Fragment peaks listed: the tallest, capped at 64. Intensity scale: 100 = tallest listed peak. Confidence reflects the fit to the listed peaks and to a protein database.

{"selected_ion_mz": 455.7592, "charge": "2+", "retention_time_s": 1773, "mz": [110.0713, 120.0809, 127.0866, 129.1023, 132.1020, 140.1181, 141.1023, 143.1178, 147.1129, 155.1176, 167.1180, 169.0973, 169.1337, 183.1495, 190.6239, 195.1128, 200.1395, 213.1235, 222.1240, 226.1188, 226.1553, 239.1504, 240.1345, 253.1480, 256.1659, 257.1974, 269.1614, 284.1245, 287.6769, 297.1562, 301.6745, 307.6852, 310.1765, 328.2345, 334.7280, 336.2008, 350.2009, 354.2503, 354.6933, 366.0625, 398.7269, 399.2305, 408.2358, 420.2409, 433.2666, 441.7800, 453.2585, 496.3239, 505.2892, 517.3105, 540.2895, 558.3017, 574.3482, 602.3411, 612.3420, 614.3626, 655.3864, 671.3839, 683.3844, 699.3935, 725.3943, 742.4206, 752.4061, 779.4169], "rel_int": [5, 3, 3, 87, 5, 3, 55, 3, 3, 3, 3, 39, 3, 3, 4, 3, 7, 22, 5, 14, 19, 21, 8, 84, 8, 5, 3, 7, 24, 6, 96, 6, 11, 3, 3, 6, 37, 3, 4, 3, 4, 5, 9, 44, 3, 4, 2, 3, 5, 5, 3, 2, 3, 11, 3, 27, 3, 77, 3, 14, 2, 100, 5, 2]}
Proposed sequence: APAGPARSAL
ID confidence: confident, 99%
Theoretical neutral mass: 909.5032 Da; Error: +0.7 ppm; Backbone bonds with an ion: 7 of 9; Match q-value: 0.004; Order not fixed by the main ion series: A6-S8
Annotated peaks: 132.1020 [y1], 141.1023 [a2], 169.0973 [b2], 222.1240 [b3-H2O], 226.1188 [int(PAG)], 240.1345 [b3], 269.1614 [a4], 297.1562 [b4], 307.6852 [y6++], 354.6933 [b8++], 420.2409 [y9++], 517.3105 [y5], 614.3626 [y6], 671.3839 [y7], 725.3943 [y8-NH3], 742.4206 [y8], 779.4169 [b9]

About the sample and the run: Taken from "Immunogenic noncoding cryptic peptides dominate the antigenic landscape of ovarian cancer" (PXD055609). Species sampled: Homo sapiens. The study asks whether HLA class I presents immunogenic cryptic peptides from noncoding genomic regions in ovarian cancer. HLA-I immunopeptidomics combined with RNA sequencing was applied to five metastatic ovarian tumors, and prioritized cryptic peptides were tested for stimulation of autologous CD8+ T cells. Tumor tissue or ascites cells lysed in detergent buffer, precleared on Protein A-Sepharose, HLA class I-peptide complexes immunoaffinity-enriched, peptides eluted with 1% TFA and C18 stage-tip purified; LC-MS/MS on Orbitrap Eclipse, searched against RNA-seq-derived noncoding database. Conditions of this sample: clinical group: metastatic ovarian cancer; extract: HLA class I immunopeptidome. Take into account that no protease digestion was applied to these peptides. The instrument was Orbitrap Eclipse, and the fragmentation method was HCD.